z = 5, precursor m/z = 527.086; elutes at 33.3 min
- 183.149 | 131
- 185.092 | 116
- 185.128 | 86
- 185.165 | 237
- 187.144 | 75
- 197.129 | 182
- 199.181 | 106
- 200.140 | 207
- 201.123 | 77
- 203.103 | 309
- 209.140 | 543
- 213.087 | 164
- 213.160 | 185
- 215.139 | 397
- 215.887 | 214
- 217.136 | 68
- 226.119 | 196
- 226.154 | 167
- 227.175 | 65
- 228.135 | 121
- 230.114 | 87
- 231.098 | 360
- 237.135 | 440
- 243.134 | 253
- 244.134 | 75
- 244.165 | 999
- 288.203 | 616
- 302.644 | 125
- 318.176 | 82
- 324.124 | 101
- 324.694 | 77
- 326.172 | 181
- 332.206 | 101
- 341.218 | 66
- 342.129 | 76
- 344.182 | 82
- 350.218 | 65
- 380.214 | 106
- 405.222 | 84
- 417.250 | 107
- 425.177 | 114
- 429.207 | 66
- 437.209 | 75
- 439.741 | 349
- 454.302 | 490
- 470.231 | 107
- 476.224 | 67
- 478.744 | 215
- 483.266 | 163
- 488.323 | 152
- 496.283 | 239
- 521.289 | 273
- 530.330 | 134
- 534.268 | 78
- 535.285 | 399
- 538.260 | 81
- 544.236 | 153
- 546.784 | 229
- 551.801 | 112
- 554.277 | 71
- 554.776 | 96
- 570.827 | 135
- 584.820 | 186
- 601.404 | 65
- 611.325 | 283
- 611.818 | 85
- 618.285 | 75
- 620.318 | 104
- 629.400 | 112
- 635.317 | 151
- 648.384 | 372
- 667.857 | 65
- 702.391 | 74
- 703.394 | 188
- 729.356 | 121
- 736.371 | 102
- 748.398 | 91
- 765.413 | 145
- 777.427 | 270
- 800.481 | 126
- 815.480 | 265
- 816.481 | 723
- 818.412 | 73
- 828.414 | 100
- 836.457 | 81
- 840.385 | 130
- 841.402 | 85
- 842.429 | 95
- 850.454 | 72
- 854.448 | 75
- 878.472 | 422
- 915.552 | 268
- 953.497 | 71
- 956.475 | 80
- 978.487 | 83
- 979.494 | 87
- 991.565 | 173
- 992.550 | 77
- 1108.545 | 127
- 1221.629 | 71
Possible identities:
1. AKNDDGKVQIVLETELTEGHPLPK, probability 99%
Modified residues: none; Chemical formula: C115H191N31O39; Theoretical neutral mass: 2630.3915 Da; Share of listed intensity explained: 36%; Backbone bonds with an ion: 15 of 23; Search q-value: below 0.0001; Species: Echinococcus multilocularis; Neutral mass: 2630.394 Da; Stretches of unproven order: A1-K2, N3-D4, G6-K7, L12-E13, T14-E15, G19-H20, P21-L22, P23-K24
Interpreted peaks: 200.140 b2, 226.154 y2-18, 244.165 y2, 324.694 y6(2+), 326.172 LET-18 internal, 341.218 VQI internal, 344.182 LET internal, 380.214 y7-18(2+), 405.222 GHPL internal, 425.177 TEGH internal, 429.207 b4, 439.741 y8(2+), 454.302 y4, 470.231 b9-17(2+), 478.744 b9(2+), 496.283 y9(2+), 535.285 b10(2+), 544.236 b5, 551.801 y10-18(2+), 584.820 b11(2+), 611.325 y11(2+), 648.384 y6, 729.356 b7, 777.427 y7, 828.414 b8, 878.472 y8, 956.475 b9, 991.565 y9

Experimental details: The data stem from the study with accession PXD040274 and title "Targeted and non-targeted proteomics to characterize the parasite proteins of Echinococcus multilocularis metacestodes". Species of origin: Echinococcus multilocularis. Experimental condition: material: metacestode vesicle tissue; method: nanoLC C18, Q Exactive, data-dependent label-free. Digest: trypsin. Fragmentation = HCD.